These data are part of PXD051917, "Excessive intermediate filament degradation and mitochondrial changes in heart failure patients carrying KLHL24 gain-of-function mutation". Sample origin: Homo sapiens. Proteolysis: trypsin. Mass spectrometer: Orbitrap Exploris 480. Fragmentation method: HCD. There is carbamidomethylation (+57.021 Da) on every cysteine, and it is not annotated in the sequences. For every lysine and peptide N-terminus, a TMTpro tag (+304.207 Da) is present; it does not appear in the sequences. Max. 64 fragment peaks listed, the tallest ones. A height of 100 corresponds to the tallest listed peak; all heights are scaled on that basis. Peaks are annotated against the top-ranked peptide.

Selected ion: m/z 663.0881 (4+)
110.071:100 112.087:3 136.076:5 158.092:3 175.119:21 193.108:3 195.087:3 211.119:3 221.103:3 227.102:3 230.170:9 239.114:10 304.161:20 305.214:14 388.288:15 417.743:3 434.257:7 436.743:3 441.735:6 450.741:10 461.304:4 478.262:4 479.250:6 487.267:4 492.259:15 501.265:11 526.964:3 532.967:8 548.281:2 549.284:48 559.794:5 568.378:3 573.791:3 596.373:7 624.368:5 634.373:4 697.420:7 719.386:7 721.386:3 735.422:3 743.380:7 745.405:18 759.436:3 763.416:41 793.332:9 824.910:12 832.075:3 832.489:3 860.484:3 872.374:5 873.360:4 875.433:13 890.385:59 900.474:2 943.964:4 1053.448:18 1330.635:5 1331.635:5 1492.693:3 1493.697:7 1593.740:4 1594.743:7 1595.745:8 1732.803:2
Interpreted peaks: y1 +R (175.119), y2 +E (304.161), y7 (793.332), y8 +P (890.385), y9 +Y (1053.448), y10++ +K (743.380), y11++ +Y (824.910), y12++ +T (875.433), y13++ +H (943.964), b1 +E (434.257), b2 +D (549.284), b4 +IT (763.416), b5 +H (900.474), b5++ (450.741), b6++ +T (501.265), b8+++ +YK (532.967), y1-NH3 (158.092), y8-H2O (872.374), y8-NH3 (873.360), b4-H2O (745.405), b5-H2O++ (441.735), b6-H2O++ (492.259), b7-H2O++ (573.791), a3 (634.373), a4 (735.422), internal TH-CO (211.119), internal TH-H2O (221.103), internal PE (227.102), internal TH (239.114), internal YK-CO (568.378), internal YK (596.373), internal TYK (697.420), internal YKY (759.436), internal TYKY (860.484), immonium H (110.071), immonium R-NH3 (112.087), immonium Y (136.076), whole tag (305.214)
Matches:
1. EDITHTYKYPEGSSEER 99%
Monoisotopic mass: 2648.3215 Da; Mass error: +0.7 ppm; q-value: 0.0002; Source protein: Protein-glutamine gamma-glutamyltransferase 2 (TGM2, P21980); Observed mass: 2648.323 Da; Order taken from the database: I3-T4, E11-E15